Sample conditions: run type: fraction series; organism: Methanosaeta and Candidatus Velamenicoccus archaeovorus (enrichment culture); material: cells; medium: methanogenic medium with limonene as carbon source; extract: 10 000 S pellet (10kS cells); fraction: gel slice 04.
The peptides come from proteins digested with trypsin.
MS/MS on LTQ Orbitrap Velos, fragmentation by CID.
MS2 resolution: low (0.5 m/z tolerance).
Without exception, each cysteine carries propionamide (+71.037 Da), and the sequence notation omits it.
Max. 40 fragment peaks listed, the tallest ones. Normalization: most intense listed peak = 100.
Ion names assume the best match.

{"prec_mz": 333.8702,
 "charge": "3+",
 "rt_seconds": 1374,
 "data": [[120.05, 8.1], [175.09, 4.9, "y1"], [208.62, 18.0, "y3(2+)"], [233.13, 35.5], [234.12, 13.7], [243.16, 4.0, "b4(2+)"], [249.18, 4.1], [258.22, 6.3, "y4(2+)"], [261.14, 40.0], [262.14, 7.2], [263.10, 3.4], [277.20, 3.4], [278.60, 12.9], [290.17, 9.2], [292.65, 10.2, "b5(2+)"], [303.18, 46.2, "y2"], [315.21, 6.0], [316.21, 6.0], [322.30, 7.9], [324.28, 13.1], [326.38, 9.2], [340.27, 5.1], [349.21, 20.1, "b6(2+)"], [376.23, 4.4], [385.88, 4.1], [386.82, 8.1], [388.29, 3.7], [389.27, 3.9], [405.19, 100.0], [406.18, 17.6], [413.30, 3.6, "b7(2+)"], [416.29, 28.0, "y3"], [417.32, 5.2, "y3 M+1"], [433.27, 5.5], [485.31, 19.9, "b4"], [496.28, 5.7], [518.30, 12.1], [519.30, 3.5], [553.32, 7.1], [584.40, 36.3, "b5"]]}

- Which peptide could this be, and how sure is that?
  KQLDVLQR
Confidence: confident, 99%

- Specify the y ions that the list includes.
  y1, y2, y3 and y4.

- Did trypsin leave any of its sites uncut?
  Yes, 1; the enzyme did not cut after K1.

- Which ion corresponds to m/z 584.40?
  What appears at m/z 584.40 is b5, namely the first 5 residues (KQLDV), charge 1+.

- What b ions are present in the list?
  b4, b5, b6 and b7.